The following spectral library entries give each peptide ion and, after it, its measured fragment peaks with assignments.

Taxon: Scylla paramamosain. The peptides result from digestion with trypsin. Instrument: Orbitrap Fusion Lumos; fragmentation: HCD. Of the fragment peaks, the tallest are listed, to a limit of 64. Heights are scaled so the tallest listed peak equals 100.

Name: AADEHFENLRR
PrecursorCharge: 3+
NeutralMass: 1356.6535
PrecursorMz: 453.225
msms:
  102.055: 8  # immonium E
  110.071: 100  # immonium H
  112.087: 11  # immonium R-NH3
  115.087: 37  # a2
  116.071: 4
  120.081: 17  # immonium F
  127.087: 5
  129.102: 15
  131.082: 3
  136.076: 8
  136.087: 3
  141.066: 6
  143.082: 12  # b2
  157.108: 6  # y1-H2O
  158.092: 9  # y1-NH3
  159.077: 4  # int AD-CO
  166.061: 5
  175.119: 56  # y1
  176.082: 3
  178.304: 5
  187.071: 4  # int AD
  217.082: 5
  221.103: 17
  223.155: 4
  249.098: 20  # int EH-H2O
  249.124: 6  # int FE-CO
  253.166: 4
  254.161: 3
  257.140: 11  # int HF-CO
  258.108: 4  # b3
  267.109: 14  # int EH
  272.172: 6
  277.119: 5  # int FE
  279.677: 5  # y4++
  285.135: 9  # int HF
  297.167: 4
  314.194: 4  # y2-NH3
  324.511: 5
  344.199: 5  # y5++
  364.125: 6  # int DEH-H2O
  382.136: 11  # int DEH
  391.161: 7  # int FEN
  396.167: 7  # int EHF-H2O
  402.246: 4
  414.178: 4  # int EHF
  417.733: 19  # y6++
  425.178: 3
  477.749: 4  # y7-NH3++
  486.262: 10  # y7++
  513.277: 4  # int ENLR
  524.295: 3
  531.287: 5
  541.320: 11  # y4-NH3
  550.784: 4  # y8++
  627.358: 6
  660.346: 5
  670.363: 14  # y5-NH3
  678.357: 12
  687.389: 4  # y5
  774.426: 10
  792.438: 4
  815.415: 5
  817.432: 22  # y6-NH3
  834.458: 5  # y6
How sure: 99%

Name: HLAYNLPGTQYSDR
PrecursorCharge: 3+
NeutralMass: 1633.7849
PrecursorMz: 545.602
msms:
  101.071: 10  # immonium Q
  102.055: 8
  109.065: 10
  110.071: 70  # immonium H
  112.087: 10  # immonium R-NH3
  115.087: 8
  116.071: 9
  120.081: 30
  127.087: 16  # int PG-CO
  128.107: 7
  129.102: 38
  130.086: 9
  136.076: 38  # immonium Y
  143.118: 9
  147.113: 7
  155.082: 16  # int PG
  158.093: 24  # y1-NH3
  166.053: 16
  169.086: 8
  169.134: 10
  171.113: 7
  173.129: 17
  175.119: 100  # y1
  178.134: 8
  178.304: 32
  183.113: 9
  187.144: 8
  197.129: 9
  201.123: 10
  212.103: 9  # int TQ-H2O
  216.098: 9
  223.156: 33  # a2
  230.114: 7  # int TQ
  238.119: 8  # int PGT-H2O
  249.124: 7
  251.150: 60  # b2
  255.145: 10
  256.129: 9  # int PGT
  267.121: 8
  269.125: 8
  303.145: 7
  304.177: 26  # b3-H2O
  313.123: 11
  322.188: 24  # b3
  345.225: 8
  377.178: 11  # y3
  457.255: 6  # a4
  462.268: 11
  485.250: 17  # b4
  515.331: 8
  540.241: 15  # y4
  561.336: 20
  599.294: 28  # b5
  651.273: 9  # y5-NH3
  668.301: 9  # y5
  674.422: 8
  689.868: 6
  749.478: 11
  769.348: 9  # y6
  775.469: 7
  826.369: 25  # y7
  889.511: 10
  905.410: 8  # y8-H2O
  923.422: 29  # y8
How sure: 99%

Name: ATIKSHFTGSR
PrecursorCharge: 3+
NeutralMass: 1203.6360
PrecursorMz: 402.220
msms:
  100.076: 5
  110.060: 3
  110.069: 1
  110.071: 17  # immonium H
  112.087: 3  # immonium R-NH3
  115.087: 3
  116.071: 2
  120.081: 12  # immonium F
  124.076: 1
  127.087: 4
  129.102: 23
  130.086: 1
  136.076: 3
  143.118: 2
  145.097: 3  # a2
  147.113: 2
  149.045: 4
  158.092: 6  # y1-NH3
  167.055: 7
  171.113: 2
  173.092: 2  # b2
  175.119: 17  # y1
  176.107: 2
  178.301: 21
  178.308: 8
  179.093: 2
  183.113: 2
  187.144: 8
  197.103: 2
  197.129: 3
  198.123: 2
  200.139: 2
  207.088: 2
  208.072: 2
  221.084: 10
  225.043: 36
  225.098: 10
  227.022: 4
  239.095: 23
  245.124: 1  # y2-NH3
  257.140: 3
  266.124: 2
  274.187: 3
  281.051: 3
  285.135: 3
  295.103: 7
  299.062: 8
  302.146: 2  # y3-NH3
  313.114: 3
  319.172: 4  # y3
  352.677: 3  # y6++
  367.209: 2
  372.167: 2  # int SHF
  376.194: 2
  403.964: 21
  419.995: 100
  420.220: 9  # y4
  522.323: 1
  549.276: 3  # y5-H2O
  567.289: 10  # y5
  704.345: 2  # y6
  773.369: 2  # y7-H2O
  791.380: 6  # y7
  919.474: 2  # y8
How sure: 99%

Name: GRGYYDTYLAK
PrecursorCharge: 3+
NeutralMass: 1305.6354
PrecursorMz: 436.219
msms:
  102.055: 3
  110.071: 7
  112.087: 2  # immonium R-NH3
  115.076: 6
  115.087: 3
  116.071: 4
  119.049: 6
  120.081: 7
  123.081: 2
  125.060: 3
  127.087: 2
  129.102: 19  # y1-H2O
  130.086: 11  # y1-NH3
  135.068: 2
  136.076: 100  # immonium Y
  138.091: 2
  147.113: 18  # y1
  155.082: 3
  157.134: 3
  158.092: 3
  162.091: 2
  175.119: 13
  178.300: 2
  178.306: 3
  193.097: 6
  194.102: 7
  197.103: 13  # b2-NH3
  199.071: 2  # int DT-H2O
  200.140: 5  # y2-H2O
  201.124: 2  # y2-NH3
  202.087: 3
  203.614: 7
  214.130: 7  # b2
  217.082: 2  # int DT
  218.150: 21  # y2
  237.098: 2
  237.124: 13  # int TY-CO
  243.157: 6  # a3
  249.160: 7  # int YL-CO
  254.125: 5  # b3-NH3
  262.635: 14
  265.118: 6  # int TY
  271.152: 11  # b3
  277.155: 4  # int YL
  285.146: 3
  288.178: 2
  331.234: 9  # y3
  332.172: 2
  334.140: 5
  362.135: 8  # int YDT-H2O
  371.183: 2
  380.145: 2  # int YDT
  389.194: 6
  406.220: 32  # a4
  418.187: 4
  418.222: 5
  434.215: 14  # b4
  494.298: 4  # y4
  521.246: 2
  569.283: 10  # a5
  597.278: 4  # b5
  614.304: 2
  640.320: 4
  712.305: 10  # b6
How sure: 99%